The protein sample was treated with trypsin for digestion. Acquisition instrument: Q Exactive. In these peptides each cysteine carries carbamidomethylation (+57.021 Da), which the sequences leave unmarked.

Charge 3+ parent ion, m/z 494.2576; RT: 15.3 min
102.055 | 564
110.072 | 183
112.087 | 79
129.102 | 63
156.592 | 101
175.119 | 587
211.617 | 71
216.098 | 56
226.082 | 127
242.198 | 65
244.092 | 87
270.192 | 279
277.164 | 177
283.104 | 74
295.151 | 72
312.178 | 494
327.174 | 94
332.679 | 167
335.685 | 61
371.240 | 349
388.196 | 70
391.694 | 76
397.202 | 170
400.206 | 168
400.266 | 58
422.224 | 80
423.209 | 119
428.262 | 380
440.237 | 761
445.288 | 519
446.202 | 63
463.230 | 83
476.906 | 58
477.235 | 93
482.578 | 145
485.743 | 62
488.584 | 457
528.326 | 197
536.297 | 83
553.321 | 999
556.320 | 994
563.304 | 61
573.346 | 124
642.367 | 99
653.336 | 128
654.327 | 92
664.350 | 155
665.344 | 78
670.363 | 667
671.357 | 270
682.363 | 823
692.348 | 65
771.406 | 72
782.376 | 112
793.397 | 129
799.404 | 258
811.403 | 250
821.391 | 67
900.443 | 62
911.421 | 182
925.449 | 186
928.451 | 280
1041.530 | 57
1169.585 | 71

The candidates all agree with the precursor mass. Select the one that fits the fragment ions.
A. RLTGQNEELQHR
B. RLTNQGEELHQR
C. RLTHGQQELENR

RLTGQNEELQHR, listed as A. Ion types: b and y; matched: 21 for A, 14 for B and 3 for C.

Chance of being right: 99%
Peak identities:
- 102.055: imm E
- 110.072: imm H
- 112.087: imm R-NH3
- 156.592: y_2++
- 175.119: y_1
- 216.098: internal NE-CO
- 226.082: internal NE-H2O
- 242.198: a_2
- 244.092: internal NE
- 270.192: b_2
- 277.164: y_4++
- 295.151: y_2-NH3
- 312.178: y_2
- 327.174: b_6-NH3++
- 332.679: y_5-H2O++
- 335.685: b_6++
- 371.240: b_3
- 391.694: b_7-NH3++
- 397.202: y_6-H2O++
- 400.206: b_7++
- 400.266: a_4
- 422.224: y_3-H2O
- 423.209: y_3-NH3
- 428.262: b_4
- 440.237: y_3
- 463.230: y_7++
- 488.584: precursor-NH3+++
- 528.326: a_5
- 536.297: y_4-NH3
- 553.321: y_4
- 556.320: b_5
- 642.367: a_6
- 653.336: b_6-NH3
- 664.350: y_5-H2O
- 670.363: b_6
- 682.363: y_5
- 771.406: a_7
- 782.376: b_7-NH3
- 793.397: y_6-H2O
- 799.404: b_7
- 811.403: y_6
- 911.421: b_8-NH3
- 925.449: y_7
- 928.451: b_8
- 1041.530: b_9
- 1169.585: b_10